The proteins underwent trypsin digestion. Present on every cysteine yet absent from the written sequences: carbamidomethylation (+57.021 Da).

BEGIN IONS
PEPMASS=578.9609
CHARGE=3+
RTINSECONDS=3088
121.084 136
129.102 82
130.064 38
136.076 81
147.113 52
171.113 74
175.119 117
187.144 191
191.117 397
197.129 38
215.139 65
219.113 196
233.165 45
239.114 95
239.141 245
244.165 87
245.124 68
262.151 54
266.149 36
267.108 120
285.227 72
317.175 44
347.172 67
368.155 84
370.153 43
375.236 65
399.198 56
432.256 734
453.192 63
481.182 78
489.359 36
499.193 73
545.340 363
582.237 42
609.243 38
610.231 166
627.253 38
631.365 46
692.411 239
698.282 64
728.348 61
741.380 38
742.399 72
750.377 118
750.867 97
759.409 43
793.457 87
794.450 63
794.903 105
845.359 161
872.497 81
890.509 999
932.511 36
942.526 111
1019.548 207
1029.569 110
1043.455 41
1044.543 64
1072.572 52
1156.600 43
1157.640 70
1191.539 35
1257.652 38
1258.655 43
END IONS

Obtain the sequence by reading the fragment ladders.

Precursor at m/z 578.9609 and 3+, hence neutral mass 1733.861 Da.

y series, read from the C-terminus, starting from water plus a proton (19.018):
y1 175.119: +156.101 = R
y2 262.151: +87.032 = S
y3 375.236: +113.085 = L/I
y4 432.256: +57.020 = G
y5 545.340: +113.084 = L/I
y6 692.411: +147.071 = F
y7 793.457: +101.046 = T
y8 890.509: +97.052 = P
y9 1019.548: +129.039 = E
y10 1156.600: +137.052 = H
y11 1257.652: +101.052 = T
What remains between the final y ion and the whole peptide (MH+)? 477.22 = residues left unassigned

b series | from N-terminus | start H+ (1.007):
b2 219.113: +218.106 = a gap, perhaps A + F
b3 347.172: +128.059 = Q
b ion 845.359: +498.187 = residues left unassigned
b ion 1043.455: +198.096 = a gap, perhaps P + T

Across the two ladders, b 347.172 to the complement of y 1257.652: 131.05 = M

Result: <gap 218.106>QMTHEPTFLGLSR, incomplete where a mass is shown. Mass does not tell L from I, so L stands for either.

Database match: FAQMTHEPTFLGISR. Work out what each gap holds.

218.106 = FA (calculated 218.106)
The peptide's calculated mass is 1733.856 Da.

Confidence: almost certain
Peak annotations: internal LG (171.113) | y1 (175.119) | a2 (191.117) | b2 (219.113) | internal TH (239.114) | y2-NH3 (245.124) | y2 (262.151) | internal HE (267.108) | b3 (347.172) | internal THE (368.155) | internal MTH (370.153) | y3 (375.236) | y4 (432.256) | internal MTHE (499.193) | y5 (545.340) | y6 (692.411) | y7 (793.457) | b7 (845.359) | y8-H2O (872.497) | y8 (890.509) | y9 (1019.548) | b9 (1043.455) | y10 (1156.600) | y11 (1257.652) | y11 M+1 (1258.655)